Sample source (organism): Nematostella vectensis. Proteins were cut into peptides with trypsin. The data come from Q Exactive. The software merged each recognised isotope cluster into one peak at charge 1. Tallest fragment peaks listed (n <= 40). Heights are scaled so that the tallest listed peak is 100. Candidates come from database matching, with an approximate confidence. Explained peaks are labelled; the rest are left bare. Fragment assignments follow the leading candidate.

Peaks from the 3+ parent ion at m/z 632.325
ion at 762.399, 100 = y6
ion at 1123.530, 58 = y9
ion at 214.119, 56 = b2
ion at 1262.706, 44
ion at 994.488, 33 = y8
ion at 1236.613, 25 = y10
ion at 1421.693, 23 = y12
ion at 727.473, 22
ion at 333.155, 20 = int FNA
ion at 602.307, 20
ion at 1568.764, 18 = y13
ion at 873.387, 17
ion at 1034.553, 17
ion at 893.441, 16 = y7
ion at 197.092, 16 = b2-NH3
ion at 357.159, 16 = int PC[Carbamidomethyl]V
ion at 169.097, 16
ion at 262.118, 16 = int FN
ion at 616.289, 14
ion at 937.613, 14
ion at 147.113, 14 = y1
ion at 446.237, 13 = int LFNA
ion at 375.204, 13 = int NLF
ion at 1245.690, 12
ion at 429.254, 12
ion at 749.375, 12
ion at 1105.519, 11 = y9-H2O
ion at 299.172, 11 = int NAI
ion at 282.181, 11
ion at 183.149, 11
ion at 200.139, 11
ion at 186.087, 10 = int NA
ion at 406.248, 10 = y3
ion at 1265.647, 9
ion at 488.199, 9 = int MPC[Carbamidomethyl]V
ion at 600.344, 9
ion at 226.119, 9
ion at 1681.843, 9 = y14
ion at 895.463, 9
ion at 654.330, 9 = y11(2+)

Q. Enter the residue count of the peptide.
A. Number of residues: 16.

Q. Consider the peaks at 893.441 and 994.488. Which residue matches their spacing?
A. They sit 101.047 apart, and that matches threonine (T) (residue mass 101.048).

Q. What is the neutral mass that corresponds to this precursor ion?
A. Take the m/z, subtract 1.00728, multiply what remains by 3, and you get 1893.953 Da.

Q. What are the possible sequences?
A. VNLFNAIETMPC[Carbamidomethyl]VMKK, probability 0.99

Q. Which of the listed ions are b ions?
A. b2.

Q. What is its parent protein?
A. Uncharacterized protein (NEMVEDRAFT_v1g236860, A7S2C1), residues 186 to 201 (not unique: other genes encoding it, 2).

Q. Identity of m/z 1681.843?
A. m/z: 1681.843 | Ion: y14 | Description: the last 14 residues (LFNAIETMPCVMKK), charge 1+

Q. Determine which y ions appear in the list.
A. y1, y3, y6, y7, y8, y9, y10, y11, y12, y13 and y14.